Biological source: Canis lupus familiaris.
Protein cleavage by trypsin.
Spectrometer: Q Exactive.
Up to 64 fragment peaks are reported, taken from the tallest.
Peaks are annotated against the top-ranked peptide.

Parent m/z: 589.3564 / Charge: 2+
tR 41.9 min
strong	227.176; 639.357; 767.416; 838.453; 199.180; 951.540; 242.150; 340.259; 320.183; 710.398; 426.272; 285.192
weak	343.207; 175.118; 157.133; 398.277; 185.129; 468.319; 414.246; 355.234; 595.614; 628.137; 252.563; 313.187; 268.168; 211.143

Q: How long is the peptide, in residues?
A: 12 amino acid residues.

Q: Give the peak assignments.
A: 175.12 y1 +R, 343.21 y3 +PA, 414.25 y4 +A, 639.36 y6 +PQ, 320.18 y6++, 710.40 y7 +A, 767.42 y8 +G, 838.45 y9 +A, 951.54 y10 +L, 227.18 b2 +LL, 340.26 b3 +L, 468.32 b5 +AG, 199.18 a2, 157.13 int LA-CO, 185.13 int LA, 242.15 int LAG, 313.19 int LAGA, 355.23 int LLAG

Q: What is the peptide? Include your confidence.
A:
1. LLLAGAPQAPAR [0.99]

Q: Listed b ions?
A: b2, b3 and b5.